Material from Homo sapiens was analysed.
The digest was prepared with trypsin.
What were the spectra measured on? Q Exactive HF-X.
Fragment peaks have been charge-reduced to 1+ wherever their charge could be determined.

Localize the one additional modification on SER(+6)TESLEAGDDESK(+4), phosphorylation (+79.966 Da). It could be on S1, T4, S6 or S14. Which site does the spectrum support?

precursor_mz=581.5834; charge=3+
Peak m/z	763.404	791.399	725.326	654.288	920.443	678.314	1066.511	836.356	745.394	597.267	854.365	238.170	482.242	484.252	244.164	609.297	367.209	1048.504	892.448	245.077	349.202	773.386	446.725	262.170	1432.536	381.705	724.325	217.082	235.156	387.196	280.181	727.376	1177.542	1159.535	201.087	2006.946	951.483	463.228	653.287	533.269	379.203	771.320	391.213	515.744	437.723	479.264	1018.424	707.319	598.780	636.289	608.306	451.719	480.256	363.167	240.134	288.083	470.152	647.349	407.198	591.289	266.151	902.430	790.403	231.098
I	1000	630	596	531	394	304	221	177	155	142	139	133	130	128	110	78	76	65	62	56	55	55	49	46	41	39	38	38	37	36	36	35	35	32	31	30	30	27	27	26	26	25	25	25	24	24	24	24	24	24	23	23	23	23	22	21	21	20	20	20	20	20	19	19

Localized to S6: SER(+6)TES(ph)LEAGDDESK(+4). Fits S6, not T4: b4 at 480.256 and b5 at 609.297. Compatible with b2 at 217.082, b3 at 379.203 and b5 at 609.297: S6. Not compatible: S1. The assignment to S6 agrees with y5 at 597.267, y6 at 654.288 and y7 at 725.326, while the assignment to S14 does not.

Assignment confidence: 99%
Ions assigned: 201.087: int(EA); 217.082: b2; 231.098: int(TE); 238.170: y2; 245.077: int(DE); 288.083: int(GDD); 349.202: y3-H2O; 363.167: y7^2+; 367.209: y3; 379.203: b3; 463.228: b4-NH3; 480.256: b4; 482.242: y4; 591.289: b5-H2O; 597.267: y5; 609.297: b5; 654.288: y6; 678.314: b6-H3PO4; 707.319: y7-H2O; 725.326: y7; 791.399: b7-H3PO4; 836.356: y8-H2O; 854.365: y8; 920.443: b8-H3PO4; 1018.424: b8; 1048.504: b10-H3PO4